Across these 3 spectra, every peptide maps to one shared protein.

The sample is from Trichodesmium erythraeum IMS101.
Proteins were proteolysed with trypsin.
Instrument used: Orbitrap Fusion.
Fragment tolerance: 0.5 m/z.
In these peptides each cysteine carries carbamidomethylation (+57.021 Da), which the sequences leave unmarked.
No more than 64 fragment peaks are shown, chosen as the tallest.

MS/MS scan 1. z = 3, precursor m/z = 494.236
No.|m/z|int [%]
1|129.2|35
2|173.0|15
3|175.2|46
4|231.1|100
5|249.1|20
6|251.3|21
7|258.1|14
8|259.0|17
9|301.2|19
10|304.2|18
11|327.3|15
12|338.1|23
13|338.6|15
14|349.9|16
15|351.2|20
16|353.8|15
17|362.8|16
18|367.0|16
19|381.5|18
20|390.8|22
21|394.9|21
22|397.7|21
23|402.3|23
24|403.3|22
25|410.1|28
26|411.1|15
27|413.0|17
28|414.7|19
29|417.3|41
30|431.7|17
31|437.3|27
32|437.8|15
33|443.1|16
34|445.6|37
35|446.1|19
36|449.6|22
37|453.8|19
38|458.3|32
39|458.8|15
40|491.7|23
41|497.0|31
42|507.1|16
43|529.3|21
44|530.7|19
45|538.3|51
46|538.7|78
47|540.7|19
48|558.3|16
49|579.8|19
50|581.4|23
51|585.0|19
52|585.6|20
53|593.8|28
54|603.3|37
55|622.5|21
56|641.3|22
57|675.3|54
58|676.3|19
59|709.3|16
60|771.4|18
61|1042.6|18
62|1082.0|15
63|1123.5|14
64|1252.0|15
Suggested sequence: EFEGGASKEEIER
P(correct): 0.99
Assigned peaks:
175.2 → y1
249.1 → a2
304.2 → y2
394.9 → b8-H2O²⁺
402.3 → y6²⁺ or y11³⁺
417.3 → y3
445.6 → y7²⁺
529.3 → y4-NH3 or y10-H2O²⁺
538.7 → y10²⁺
675.3 → y5

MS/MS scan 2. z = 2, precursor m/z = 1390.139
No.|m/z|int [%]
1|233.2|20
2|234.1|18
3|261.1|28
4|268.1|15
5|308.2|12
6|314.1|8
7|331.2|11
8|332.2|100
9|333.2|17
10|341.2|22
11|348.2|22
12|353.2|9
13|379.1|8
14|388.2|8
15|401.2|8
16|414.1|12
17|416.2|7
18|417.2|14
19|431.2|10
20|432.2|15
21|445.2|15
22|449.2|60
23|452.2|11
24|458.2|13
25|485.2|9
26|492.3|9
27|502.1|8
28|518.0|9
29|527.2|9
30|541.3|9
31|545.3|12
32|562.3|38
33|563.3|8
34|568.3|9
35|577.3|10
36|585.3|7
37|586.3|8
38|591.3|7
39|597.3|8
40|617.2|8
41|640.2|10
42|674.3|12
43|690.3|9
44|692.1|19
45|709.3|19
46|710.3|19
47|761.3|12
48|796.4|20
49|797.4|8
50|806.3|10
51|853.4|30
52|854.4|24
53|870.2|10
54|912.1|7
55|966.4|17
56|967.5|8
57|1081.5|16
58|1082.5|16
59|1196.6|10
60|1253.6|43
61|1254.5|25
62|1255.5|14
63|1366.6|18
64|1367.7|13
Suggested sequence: M(ox)IALCTTCM(ox)AEVIGDDLGSFITNSK
P(correct): 0.99
Assigned peaks:
233.2 → a2
234.1 → y2
261.1 → b2
314.1 → b3-H2O
331.2 → y3-NH3
332.2 → b3
348.2 → y3
417.2 → a4
431.2 → y4-H2O
432.2 → y4-NH3
445.2 → b4
449.2 → y4
545.3 → y5-NH3
562.3 → y5
563.3 → y5 M+1
577.3 → a5
709.3 → y6
796.4 → y7
797.4 → y7 M+1
853.4 → y8
966.4 → y9
1081.5 → y10
1196.6 → y11
1253.6 → y12
1254.5 → y12 M+1
1366.6 → y13
1367.7 → y13 M+1

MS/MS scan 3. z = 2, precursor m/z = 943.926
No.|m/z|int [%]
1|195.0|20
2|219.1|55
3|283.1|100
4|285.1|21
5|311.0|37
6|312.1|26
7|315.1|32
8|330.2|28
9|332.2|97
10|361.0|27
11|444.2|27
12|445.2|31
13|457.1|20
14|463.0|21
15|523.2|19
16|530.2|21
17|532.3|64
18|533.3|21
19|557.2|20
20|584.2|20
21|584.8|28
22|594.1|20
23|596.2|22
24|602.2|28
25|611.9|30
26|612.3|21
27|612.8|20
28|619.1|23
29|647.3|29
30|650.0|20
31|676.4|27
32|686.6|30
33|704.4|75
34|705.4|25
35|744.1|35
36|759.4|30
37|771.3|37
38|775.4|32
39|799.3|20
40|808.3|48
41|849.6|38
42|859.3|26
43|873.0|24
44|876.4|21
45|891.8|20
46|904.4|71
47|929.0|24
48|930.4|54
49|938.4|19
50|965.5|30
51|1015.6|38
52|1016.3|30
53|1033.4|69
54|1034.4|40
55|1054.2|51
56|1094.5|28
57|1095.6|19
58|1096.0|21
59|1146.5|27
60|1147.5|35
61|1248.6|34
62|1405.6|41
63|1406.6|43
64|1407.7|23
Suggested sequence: M(ox)YNGGTTLEEAGDSINAK
P(correct): 0.99
Assigned peaks:
283.1 → a2
311.0 → b2
315.1 → y3-NH3
332.2 → y3
445.2 → y4
532.3 → y5
533.3 → y5 M+1
612.3 → a6
647.3 → y6
704.4 → y7
705.4 → y7 M+1
775.4 → y8
904.4 → y9
1016.3 → y10-NH3
1033.4 → y10
1034.4 → y10 M+1
1146.5 → y11
1405.6 → y14
1406.6 → y14 M+1

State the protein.
Nitrogenase molybdenum-iron protein beta chain (nifK, O84930).

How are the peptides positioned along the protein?
EFEGGASKEEIER (29-41), MIALCTTCMAEVIGDDLGSFITNSK (145-169), MYNGGTTLEEAGDSINAK (267-284).

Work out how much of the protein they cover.
11% of the protein: 56 of 512 residues.